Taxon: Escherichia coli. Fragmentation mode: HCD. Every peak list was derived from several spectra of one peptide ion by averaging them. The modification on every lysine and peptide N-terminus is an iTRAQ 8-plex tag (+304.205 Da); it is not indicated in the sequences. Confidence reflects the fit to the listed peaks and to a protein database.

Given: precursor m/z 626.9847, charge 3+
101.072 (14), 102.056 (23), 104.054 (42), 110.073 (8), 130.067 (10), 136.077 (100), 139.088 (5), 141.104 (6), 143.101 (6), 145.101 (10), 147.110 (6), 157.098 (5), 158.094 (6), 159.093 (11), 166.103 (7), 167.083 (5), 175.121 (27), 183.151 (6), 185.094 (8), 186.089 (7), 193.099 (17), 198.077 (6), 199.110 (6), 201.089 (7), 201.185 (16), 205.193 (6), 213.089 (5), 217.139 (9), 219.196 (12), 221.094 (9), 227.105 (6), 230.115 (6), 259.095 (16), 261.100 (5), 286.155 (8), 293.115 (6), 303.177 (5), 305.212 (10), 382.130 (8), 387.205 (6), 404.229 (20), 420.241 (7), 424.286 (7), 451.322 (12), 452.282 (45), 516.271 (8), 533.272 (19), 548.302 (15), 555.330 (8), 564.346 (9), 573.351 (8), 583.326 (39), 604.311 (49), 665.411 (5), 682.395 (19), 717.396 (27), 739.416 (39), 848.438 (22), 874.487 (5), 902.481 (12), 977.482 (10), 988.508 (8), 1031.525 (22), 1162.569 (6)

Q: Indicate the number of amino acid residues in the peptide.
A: It has 13 residues.

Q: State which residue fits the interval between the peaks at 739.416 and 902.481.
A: The difference is 163.065, which corresponds to tyrosine (Y), residue mass 163.063.

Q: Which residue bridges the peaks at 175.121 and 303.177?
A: The two peaks differ by 128.056; this matches glutamine (Q), residue mass 128.059.

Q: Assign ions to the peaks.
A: y_1 +R 175.121, y_2 +Q 303.177, y_3 +T 404.229, y_4 +E 533.272, y_5 +A 604.311, y_6 +L 717.396, y_7 +M 848.438, y_8 +E 977.482, b_1 +F 452.282, b_2 +M 583.326, b_3 +V 682.395, b_4 +G 739.416, b_5 +Y 902.481, b_6 +E 1031.525, b_7 +M 1162.569, y_1-NH3 158.094, y_2-NH3 286.155, y_3-NH3 387.205, a_1 424.286, a_2 555.330, a_5 874.487, int(VG) 157.098, int(GY-CO) 193.099, int(AE) 201.089, int(GY) 221.094, int(TQ) 230.115, int(YE) 293.115, imm Q 101.072, imm E 102.056, imm M 104.054, imm Y 136.077, cleaved tag 305.212

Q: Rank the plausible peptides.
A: FMVGYEMLAETQR 0.99

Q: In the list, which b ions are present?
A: b1, b2, b3, b4, b5, b6 and b7.

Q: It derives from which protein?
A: Galactose-1-phosphate uridylyltransferase (galT, P09148), residues 312 to 324.

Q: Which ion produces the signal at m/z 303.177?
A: Ion y_2 is the peak at m/z 303.177: the last 2 residues (QR), charge 1+.

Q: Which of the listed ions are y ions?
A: y1, y2, y3, y4, y5, y6, y7 and y8.